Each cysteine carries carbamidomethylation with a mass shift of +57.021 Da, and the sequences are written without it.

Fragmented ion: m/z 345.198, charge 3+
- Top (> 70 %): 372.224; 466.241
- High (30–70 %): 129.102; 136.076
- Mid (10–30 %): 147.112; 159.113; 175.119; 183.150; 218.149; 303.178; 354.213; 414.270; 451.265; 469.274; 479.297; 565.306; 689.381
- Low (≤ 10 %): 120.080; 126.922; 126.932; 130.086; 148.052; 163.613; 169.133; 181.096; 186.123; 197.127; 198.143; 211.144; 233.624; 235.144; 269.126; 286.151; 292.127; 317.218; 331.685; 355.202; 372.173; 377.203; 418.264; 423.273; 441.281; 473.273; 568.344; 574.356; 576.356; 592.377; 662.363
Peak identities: 175.119 -> y1, 303.178 -> y2, 466.241 -> y3, 233.624 -> y3++, 565.306 -> y4, 662.363 -> y5, 331.685 -> y5++, 186.123 -> b2, 372.224 -> b4, 469.274 -> b5, 235.144 -> b5++, 568.344 -> b6, 286.151 -> y2-NH3, 354.213 -> b4-H2O, 355.202 -> b4-NH3, 451.265 -> b5-H2O, 441.281 -> a5, 169.133 -> VP-CO internal, 197.127 -> VP internal, 292.127 -> YQ internal, 136.076 -> imm. Y
First choice: KGSVPVYQR
ID confidence: near certain, 99%
Mods: none | Elemental formula: C46H76N14O13 | Calculated monoisotopic mass: 1032.5716 Da | Share of listed intensity explained: 63% | Bond coverage: 6 of 8 | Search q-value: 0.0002 | Measured neutral mass: 1032.572 Da
Likely also present: ITKDGVTVAK/3 at m/z 344.54, with 147.112 -> y1, 218.149 -> y2, 317.218 -> y3, 418.264 -> y4, 574.356 -> y6, 689.381 -> y7

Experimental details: The digestion used trypsin. Peptide fragmentation: HCD.